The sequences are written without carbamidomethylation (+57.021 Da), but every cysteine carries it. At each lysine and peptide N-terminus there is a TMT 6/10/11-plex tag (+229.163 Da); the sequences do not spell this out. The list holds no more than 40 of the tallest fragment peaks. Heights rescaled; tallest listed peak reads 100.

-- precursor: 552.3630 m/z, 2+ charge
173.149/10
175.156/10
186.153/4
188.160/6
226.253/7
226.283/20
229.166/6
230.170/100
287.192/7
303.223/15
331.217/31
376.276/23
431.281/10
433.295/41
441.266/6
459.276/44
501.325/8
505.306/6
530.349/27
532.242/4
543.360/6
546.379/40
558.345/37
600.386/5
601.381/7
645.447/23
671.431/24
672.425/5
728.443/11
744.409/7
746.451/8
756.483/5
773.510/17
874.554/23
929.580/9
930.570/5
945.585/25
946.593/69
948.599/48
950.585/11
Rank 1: TVAGIGK (95%)
Calculated monoisotopic mass: 1102.7116 Da; Mass error: -0.1 ppm; Intensity explained: 50%; Protein match: Bile salt export pump (ABCB11, O95342); Protein positions: 949-955; Observed mass: 1102.711 Da; Order not fixed by the main ion series: V2-A3
Fragment matches:
mz,ion
376.276,y1 +K
433.295,y2 +G
546.379,y3 +I
773.510,y6 +VAG
331.217,b1 +T
501.325,b3 +VA
558.345,b4 +G
671.431,b5 +I
728.443,b6 +G
756.483,y6-NH3
303.223,a1
530.349,a4
543.360,precursor-H2O²⁺
230.170,whole tag

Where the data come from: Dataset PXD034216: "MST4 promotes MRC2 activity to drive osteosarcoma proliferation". Organism of origin: Homo sapiens. The sample: strain: SaOS-2; material: osteosarcoma cells; tmt mix: MST4 overexpression and empty vector control, three replicates each. Proteins were cut into peptides with trypsin. Spectra from Orbitrap Fusion, fragmentation method HCD.